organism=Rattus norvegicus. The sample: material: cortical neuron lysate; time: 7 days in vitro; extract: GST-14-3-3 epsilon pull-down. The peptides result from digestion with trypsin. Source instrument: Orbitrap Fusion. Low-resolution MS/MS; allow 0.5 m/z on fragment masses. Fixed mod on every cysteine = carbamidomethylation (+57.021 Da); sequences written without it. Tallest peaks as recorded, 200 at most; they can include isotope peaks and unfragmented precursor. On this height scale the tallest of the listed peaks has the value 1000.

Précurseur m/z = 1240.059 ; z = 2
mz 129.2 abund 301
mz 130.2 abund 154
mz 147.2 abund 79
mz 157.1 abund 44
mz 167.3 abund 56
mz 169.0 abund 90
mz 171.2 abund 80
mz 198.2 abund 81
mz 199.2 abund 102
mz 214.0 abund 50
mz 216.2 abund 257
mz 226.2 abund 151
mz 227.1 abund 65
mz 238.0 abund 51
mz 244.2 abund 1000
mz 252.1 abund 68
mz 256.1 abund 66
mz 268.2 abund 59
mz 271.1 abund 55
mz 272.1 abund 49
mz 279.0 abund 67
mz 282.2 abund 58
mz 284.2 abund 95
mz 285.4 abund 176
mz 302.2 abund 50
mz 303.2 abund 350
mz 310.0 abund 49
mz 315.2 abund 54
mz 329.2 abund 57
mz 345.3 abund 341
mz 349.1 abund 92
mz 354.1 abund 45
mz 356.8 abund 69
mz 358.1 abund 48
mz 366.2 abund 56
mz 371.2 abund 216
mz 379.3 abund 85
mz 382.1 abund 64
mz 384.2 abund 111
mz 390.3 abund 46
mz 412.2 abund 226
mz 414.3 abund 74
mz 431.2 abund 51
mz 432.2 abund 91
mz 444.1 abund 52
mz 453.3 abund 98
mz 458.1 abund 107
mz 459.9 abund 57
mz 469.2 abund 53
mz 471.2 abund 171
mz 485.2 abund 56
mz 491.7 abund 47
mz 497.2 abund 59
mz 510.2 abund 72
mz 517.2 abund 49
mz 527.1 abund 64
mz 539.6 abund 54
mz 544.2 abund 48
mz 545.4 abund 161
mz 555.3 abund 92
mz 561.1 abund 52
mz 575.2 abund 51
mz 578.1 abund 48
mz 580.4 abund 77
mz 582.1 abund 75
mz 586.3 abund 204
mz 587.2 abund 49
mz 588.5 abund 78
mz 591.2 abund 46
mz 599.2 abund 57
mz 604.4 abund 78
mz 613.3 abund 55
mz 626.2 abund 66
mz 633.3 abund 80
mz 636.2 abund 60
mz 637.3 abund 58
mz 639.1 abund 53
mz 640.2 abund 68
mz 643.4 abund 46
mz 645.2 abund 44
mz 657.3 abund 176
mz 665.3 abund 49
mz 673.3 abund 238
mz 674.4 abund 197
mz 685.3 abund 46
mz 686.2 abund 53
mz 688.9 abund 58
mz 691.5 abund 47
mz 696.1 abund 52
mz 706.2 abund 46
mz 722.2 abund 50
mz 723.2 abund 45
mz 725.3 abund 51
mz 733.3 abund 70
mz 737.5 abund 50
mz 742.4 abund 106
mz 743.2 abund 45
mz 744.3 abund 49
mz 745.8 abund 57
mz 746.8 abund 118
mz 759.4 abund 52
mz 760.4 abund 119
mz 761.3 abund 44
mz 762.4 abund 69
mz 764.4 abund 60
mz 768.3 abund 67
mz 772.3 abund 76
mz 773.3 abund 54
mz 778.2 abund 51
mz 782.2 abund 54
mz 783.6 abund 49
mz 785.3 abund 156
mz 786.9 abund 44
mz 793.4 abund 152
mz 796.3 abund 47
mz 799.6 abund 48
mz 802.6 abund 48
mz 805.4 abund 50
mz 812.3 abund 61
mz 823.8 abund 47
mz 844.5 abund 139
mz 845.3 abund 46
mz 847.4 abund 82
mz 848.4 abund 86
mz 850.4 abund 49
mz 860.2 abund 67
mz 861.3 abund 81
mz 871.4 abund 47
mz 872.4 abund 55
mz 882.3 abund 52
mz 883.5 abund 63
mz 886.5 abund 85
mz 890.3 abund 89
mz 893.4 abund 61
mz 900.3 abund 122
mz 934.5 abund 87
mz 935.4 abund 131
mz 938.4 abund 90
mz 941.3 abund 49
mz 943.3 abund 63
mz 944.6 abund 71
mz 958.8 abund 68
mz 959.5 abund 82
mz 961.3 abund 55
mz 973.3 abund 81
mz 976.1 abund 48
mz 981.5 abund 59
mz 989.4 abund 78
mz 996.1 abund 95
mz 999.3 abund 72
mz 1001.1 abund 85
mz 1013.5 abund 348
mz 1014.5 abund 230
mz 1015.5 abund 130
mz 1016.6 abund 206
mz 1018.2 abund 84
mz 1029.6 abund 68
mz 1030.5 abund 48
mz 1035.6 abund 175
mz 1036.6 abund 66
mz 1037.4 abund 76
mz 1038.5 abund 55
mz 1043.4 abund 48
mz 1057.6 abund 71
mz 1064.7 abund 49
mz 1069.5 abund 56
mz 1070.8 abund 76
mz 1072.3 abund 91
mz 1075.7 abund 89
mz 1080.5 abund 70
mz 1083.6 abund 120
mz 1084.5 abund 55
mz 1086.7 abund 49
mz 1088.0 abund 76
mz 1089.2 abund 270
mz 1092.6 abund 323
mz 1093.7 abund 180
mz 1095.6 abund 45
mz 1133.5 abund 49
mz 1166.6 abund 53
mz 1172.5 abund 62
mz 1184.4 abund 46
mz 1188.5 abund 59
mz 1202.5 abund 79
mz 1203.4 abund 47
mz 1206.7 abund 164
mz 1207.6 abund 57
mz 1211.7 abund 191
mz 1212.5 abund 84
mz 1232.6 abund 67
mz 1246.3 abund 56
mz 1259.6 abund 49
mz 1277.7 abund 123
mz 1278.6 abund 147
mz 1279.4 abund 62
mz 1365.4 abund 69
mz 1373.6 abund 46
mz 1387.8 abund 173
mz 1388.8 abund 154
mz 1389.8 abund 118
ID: SKSPADSGNDQDANGTSSSQLSTPK
Confidence: near certain
Bonds covered: 18 of 24
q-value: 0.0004
Protein: Neuronal migration protein doublecortin (Dcx, Q9ESI7)
Position in protein: 304-328
Taxon: Rattus norvegicus
Order taken from the database: S1-K2, P4-A5, S7-N9, Q11-D12, S19-Q20
Peak assignments:
m/z 147.2: y1
m/z 244.2: y2
m/z 345.3: y3
m/z 432.2: y4
m/z 545.4: y5
m/z 760.4: y7
m/z 847.4: y8
m/z 934.5: y9
m/z 1035.6: y10
m/z 1092.6: y11
m/z 1206.7: y12
m/z 1277.7: y13
m/z 1089.2: y22 2+
m/z 216.2: b2
m/z 303.2: b3
m/z 471.2: b5
m/z 586.3: b6
m/z 844.5: b9
m/z 959.5: b10
m/z 1202.5: b12
m/z 129.2: y1-H2O
m/z 226.2: y2-H2O
m/z 414.3: y4-H2O
m/z 198.2: b2-H2O
m/z 199.2: b2-NH3
m/z 453.3: b5-H2O
m/z 1069.5: b11-H2O
m/z 673.3: b7 or y6
m/z 587.2: b6 13C
m/z 761.3: y7 13C
m/z 1036.6: y10 13C
m/z 1093.7: y11 13C
m/z 1203.4: b12 13C
m/z 1207.6: y12 13C